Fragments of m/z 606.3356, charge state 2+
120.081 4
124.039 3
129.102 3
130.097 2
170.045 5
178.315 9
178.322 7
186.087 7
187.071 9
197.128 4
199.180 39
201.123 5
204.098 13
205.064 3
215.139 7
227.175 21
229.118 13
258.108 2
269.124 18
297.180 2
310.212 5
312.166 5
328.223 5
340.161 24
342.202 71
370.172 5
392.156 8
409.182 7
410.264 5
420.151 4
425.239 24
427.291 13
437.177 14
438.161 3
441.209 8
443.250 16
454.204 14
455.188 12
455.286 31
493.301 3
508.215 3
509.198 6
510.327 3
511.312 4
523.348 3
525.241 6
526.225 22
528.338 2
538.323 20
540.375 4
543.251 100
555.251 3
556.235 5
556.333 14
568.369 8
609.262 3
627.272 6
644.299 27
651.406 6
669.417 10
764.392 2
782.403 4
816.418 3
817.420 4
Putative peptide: LIDLLTPGNANA, 0.50 / LLDLLTPGNANA, 0.50
The I/L forms fit the peaks equally well.
Neutral mass: 1210.657 Da
Peak identities for the leading candidate: [(186.087, "y(2)-H2O+"), (187.071, "y(2)-NH3+"), (197.128, "int. LT-H2O"), (199.180, "a(2)+"), (201.123, "int. ID-CO"), (204.098, "y(2)+"), (215.139, "int. LT"), (227.175, "b(2)+"), (229.118, "int. ID"), (258.108, "y(3)-NH3+"), (269.124, "int. PGN"), (310.212, "int. LLT-H2O"), (328.223, "int. LLT"), (340.161, "int. PGNA"), (342.202, "b(3)+"), (370.172, "int. TPGN"), (427.291, "a(4)+"), (443.250, "int. DLLT"), (454.204, "int. PGNAN"), (455.286, "b(4)+"), (526.225, "y(6)-NH3+"), (540.375, "a(5)+"), (543.251, "y(6)+"), (568.369, "b(5)+"), (627.272, "y(7)-NH3+"), (644.299, "y(7)+"), (651.406, "b(6)-H2O+"), (669.417, "b(6)+")]

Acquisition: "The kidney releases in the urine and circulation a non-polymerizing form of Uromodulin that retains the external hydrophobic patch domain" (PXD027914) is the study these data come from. Sample conditions: organism: Homo sapiens; method: Orbitrap Fusion Lumos, trypsin digest, EThcD. Proteolytic enzyme: trypsin. Acquired with HCD fragmentation.